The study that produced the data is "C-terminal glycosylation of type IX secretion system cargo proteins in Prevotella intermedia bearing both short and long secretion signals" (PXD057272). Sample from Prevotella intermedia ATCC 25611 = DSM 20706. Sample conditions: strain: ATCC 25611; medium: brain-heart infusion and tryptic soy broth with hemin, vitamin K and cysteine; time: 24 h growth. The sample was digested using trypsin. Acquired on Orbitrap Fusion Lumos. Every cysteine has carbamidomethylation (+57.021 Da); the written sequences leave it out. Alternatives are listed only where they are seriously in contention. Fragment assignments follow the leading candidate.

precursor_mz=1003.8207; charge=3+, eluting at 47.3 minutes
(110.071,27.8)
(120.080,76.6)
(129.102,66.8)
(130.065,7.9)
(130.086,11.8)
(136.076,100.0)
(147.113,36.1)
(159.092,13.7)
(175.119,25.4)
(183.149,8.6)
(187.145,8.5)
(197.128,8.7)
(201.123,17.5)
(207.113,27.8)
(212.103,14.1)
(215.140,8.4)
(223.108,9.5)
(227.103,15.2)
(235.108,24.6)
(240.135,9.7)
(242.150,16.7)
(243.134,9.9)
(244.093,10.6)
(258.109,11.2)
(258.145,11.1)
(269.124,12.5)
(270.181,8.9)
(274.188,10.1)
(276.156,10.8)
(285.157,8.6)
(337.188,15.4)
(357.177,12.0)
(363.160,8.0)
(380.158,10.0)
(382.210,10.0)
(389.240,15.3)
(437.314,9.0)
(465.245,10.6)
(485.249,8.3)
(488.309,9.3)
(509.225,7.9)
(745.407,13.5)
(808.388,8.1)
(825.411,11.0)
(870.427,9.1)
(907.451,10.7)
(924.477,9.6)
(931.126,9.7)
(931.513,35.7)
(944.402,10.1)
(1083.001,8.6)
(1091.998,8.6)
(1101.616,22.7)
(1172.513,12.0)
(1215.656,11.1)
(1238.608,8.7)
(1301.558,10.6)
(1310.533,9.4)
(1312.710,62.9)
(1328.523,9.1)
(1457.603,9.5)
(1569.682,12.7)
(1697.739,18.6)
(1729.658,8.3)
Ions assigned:
110.071	imm H
120.080	imm F
129.102	y1-H2O
130.086	y1-NH3
136.076	imm Y
147.113	y1
159.092	imm W
201.123	internal IS
207.113	a2
212.103	internal PN
215.140	internal LE-CO
235.108	b2
242.150	internal QI
243.134	internal LE
258.109	internal QE
258.145	y2-H2O
269.124	internal PNG
276.156	y2
285.157	internal NGI
357.177	internal VQE
380.158	b3-H2O
382.210	internal PNGI
389.240	y3
485.249	internal GWQI
488.309	y4
509.225	internal HGWQ
745.407	y6
931.513	y8
1101.616	y10
1215.656	y11
1310.533	b11-H2O
1312.710	y12
1328.523	b11
1569.682	b13
1697.739	b14
Best candidate: FSYDGTNYHGWQIQPNGISVQEVLEK (90%)
Mass error: +3.3 ppm; Matched intensity: 72%; Bonds covered: 12 of 25; Source protein: tRNA pseudouridine synthase A (truA, A0A0S3UID7); Precursor neutral mass: 3008.440 Da; Order not fixed by the main ion series: F1-S2, Y3-W11, Q12-I13, G17-I18, S19-V20, Q21-E22